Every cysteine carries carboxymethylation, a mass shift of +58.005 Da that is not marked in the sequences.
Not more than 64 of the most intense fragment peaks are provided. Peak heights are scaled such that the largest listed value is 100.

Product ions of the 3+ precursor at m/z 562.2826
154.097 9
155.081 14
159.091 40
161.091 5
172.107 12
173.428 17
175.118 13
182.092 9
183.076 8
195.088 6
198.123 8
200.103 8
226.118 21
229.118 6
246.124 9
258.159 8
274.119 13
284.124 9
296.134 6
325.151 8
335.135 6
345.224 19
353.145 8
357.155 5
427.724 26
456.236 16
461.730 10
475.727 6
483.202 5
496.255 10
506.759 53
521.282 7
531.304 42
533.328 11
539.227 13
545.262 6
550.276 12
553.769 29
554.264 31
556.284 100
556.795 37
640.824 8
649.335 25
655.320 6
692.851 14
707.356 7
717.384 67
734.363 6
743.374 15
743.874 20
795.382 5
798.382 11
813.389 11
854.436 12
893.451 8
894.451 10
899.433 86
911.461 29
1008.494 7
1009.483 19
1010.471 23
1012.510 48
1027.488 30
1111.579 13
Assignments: 175.118 (y1 +R), 345.224 (y3 +GL), 531.304 (y4 +W), 717.384 (y5 +W), 854.436 (y6 +H), 427.724 (y6²⁺), 911.461 (y7 +G), 456.236 (y7²⁺), 1012.510 (y8 +T), 506.759 (y8²⁺), 1111.579 (y9 +V), 649.335 (y10²⁺ +W), 692.851 (y11²⁺ +S), 743.374 (y12²⁺ +T), 200.103 (b2 +QA), 640.824 (y10-NH3²⁺), 734.363 (y12-H2O²⁺), 182.092 (b2-H2O), 183.076 (b2-NH3), 284.124 (b3-NH3), 655.320 (b6-H2O), 813.389 (b8-H2O), 475.727 (b9-H2O²⁺), 172.107 (a2), 195.088 (int GH), 246.124 (int SW-CO), 274.119 (int SW), 296.134 (int TGH), 159.091 (imm. W), 743.874 (y12²⁺ M+1)
First choice: QATSWVTGHWWGLR
Probability correct: 99%
Other possibilities: nothing close
Modified residues: none | Chemical formula: C79H109N23O19 | Precursor error: -0.6 ppm | Explained intensity: 49% | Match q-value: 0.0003 | Order not shown by the fragments: Q1-A2, G12-L13

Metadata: Sample source (organism): Mus musculus. Proteolysis was carried out with trypsin. Note that the instrument was Orbitrap Fusion.